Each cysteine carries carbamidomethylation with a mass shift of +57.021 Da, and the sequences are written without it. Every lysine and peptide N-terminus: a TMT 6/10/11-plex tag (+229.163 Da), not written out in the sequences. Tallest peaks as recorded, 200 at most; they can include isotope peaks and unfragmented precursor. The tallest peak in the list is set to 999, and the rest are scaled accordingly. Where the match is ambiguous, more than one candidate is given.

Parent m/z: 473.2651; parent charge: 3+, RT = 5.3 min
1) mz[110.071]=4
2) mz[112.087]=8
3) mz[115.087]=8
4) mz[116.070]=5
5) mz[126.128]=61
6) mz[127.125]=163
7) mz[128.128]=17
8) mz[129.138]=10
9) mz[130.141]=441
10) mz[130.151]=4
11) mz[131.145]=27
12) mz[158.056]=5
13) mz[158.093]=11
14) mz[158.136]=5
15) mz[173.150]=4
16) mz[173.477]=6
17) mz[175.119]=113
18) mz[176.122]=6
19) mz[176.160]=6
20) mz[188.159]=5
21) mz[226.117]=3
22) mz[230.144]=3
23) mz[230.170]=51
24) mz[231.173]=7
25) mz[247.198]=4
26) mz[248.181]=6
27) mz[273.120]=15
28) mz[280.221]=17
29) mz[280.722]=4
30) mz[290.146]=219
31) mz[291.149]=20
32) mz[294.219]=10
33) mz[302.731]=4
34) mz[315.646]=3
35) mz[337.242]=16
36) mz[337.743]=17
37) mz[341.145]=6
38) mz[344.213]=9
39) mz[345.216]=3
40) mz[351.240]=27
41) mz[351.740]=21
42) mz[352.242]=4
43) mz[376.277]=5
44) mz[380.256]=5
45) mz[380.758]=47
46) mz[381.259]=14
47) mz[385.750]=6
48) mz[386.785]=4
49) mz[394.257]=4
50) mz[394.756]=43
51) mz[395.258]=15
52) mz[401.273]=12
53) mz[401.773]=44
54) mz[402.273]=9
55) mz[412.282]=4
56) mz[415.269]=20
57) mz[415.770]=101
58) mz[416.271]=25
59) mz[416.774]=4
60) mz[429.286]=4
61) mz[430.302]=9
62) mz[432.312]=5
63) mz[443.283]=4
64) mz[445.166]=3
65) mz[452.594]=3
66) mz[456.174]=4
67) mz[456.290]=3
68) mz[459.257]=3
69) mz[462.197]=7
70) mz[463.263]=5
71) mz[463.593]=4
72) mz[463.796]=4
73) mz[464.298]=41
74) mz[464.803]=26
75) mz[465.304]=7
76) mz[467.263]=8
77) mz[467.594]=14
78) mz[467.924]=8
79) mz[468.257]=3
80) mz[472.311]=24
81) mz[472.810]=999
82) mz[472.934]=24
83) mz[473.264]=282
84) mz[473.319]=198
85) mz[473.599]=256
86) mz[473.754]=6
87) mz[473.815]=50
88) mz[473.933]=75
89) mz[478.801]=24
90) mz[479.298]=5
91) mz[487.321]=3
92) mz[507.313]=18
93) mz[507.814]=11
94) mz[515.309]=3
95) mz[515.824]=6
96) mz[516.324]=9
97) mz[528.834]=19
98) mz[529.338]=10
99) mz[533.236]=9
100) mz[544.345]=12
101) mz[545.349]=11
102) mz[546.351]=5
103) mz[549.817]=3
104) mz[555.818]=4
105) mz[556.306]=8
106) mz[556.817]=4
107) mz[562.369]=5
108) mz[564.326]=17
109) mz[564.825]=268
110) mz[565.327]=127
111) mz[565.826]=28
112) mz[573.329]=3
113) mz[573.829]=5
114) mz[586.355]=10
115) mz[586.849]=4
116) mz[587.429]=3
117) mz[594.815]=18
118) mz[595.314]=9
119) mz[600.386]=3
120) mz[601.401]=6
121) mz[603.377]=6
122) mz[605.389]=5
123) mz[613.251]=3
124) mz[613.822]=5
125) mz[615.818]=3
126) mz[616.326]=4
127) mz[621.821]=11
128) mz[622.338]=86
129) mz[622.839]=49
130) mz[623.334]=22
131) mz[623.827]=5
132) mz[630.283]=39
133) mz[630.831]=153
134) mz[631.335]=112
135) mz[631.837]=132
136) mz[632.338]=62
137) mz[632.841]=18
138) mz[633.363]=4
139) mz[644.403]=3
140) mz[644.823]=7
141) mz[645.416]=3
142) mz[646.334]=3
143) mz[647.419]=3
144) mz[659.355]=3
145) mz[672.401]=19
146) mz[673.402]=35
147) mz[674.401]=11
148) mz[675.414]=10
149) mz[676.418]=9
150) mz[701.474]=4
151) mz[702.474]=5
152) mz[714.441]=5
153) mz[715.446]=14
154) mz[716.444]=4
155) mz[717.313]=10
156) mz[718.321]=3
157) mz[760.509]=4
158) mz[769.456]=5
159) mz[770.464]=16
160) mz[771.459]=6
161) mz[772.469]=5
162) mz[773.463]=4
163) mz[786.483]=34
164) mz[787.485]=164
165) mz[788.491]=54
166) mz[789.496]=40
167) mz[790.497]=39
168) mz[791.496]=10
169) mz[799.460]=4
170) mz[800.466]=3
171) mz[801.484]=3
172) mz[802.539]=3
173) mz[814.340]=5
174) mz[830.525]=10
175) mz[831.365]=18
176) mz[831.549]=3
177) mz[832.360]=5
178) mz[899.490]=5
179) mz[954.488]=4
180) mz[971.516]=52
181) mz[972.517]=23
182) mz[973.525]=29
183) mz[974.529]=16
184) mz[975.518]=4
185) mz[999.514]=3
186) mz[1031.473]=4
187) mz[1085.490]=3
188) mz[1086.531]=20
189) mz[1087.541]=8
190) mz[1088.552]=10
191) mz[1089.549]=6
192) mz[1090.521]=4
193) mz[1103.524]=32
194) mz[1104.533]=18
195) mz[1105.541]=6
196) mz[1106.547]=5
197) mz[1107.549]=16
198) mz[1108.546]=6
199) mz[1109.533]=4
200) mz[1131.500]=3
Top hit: KNSPAGDDR
Assignment confidence: almost certain
Modified residues: only the fixed ones
Formula: C53[13C]8H102N16[15N]2O20
Calculated mass: 1416.7727 Da
Share of listed intensity explained: 44%
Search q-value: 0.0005
Observed mass: 1416.773 Da
Residues whose order the peaks leave open: none
Identified fragments:
175.119 y1 +R
290.146 y2 +D
462.197 y4 +GD
533.236 y5 +A
630.283 y6 +P
315.646 y6^2+
717.313 y7 +S
831.365 y8 +N
587.429 b1 +K
294.219 b1^2+
701.474 b2 +N
351.240 b2^2+
394.756 b3^2+ +S
443.283 b4^2+ +P
478.801 b5^2+ +A
507.313 b6^2+ +G
564.825 b7^2+ +D
622.338 b8^2+ +D
158.093 y1-NH3
273.120 y2-NH3
445.166 y4-NH3
613.251 y6-NH3
814.340 y8-NH3
385.750 b3-H2O^2+
555.818 b7-H2O^2+
556.306 b7-NH3^2+
613.822 b8-NH3^2+
760.509 a3
467.263 prec-H2O^3+
467.594 prec-NH3^3+
473.264 prec^3+
226.117 internal-PAG
341.145 internal-PAGD
456.174 internal-PAGDD
112.087 Imm-R-NH3
230.170 tag ion
126.128 tag reporter
127.125 tag reporter
128.128 tag reporter
129.138 tag reporter
130.141 tag reporter
131.145 tag reporter
176.122 y1 M+1
231.173 tag ion M+1
291.149 y2 M+1
351.740 b2^2+ M+1
352.242 b2^2+ M+2
395.258 b3^2+ M+1
467.924 prec-NH3^3+ M+1
468.257 prec-NH3^3+ M+2
473.599 prec^3+ M+1
473.933 prec^3+ M+2
507.814 b6^2+ M+1
565.327 b7^2+ M+1
565.826 b7^2+ M+2
622.839 b8^2+ M+1
718.321 y7 M+1
832.360 y8 M+1

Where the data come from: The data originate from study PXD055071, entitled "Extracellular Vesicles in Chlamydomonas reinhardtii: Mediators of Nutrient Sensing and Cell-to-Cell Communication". The origin of the sample is Chlamydomonas reinhardtii. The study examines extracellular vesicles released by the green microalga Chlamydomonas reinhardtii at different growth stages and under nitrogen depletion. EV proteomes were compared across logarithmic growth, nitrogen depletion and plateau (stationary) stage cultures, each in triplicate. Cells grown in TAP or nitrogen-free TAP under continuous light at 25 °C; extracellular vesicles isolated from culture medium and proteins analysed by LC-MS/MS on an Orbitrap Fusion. Experimental condition: material: extracellular vesicles from culture medium. Digestion protease: trypsin. Instrument: Orbitrap Fusion; fragmentation: HCD.